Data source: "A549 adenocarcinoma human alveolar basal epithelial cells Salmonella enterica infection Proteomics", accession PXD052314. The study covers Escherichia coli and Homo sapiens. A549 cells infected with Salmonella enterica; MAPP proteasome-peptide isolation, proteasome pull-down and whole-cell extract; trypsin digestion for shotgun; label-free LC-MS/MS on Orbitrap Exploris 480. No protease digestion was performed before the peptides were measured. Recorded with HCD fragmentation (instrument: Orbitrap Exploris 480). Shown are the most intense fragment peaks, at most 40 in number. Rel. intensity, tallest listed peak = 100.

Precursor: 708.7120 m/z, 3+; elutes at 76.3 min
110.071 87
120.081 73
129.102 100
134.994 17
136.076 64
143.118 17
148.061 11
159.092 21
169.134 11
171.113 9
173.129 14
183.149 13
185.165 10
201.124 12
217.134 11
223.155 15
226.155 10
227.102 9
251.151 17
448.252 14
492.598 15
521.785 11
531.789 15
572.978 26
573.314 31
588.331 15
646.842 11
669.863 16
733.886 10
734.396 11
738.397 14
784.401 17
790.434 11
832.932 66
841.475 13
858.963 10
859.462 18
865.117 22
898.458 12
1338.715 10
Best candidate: HLIAREAEAAIYHLQLFE
Posterior probability: 90%
Formula: C98H150N26O27 | Calculated mass: 2123.1164 Da | Precursor error: -1.0 ppm | Explained intensity: 41% | Bonds covered: 7 of 17 | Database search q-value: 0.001 | Protein: Pyruvate kinase PKM (PKM, P14618)
Interpreted peaks:
ion	m/z
y_1 +E	148.061
b_2 +HL	251.151
b_10^2+	531.789
b_11^2+ +I	588.331
b_12 +Y	1338.715
b_12^2+	669.863
b_13^2+ +H	738.397
b_15^2+ +LQ	858.963
a_2	223.155
imm H	110.071
imm F	120.081
imm Y	136.076
b_15^2+ isotope	859.462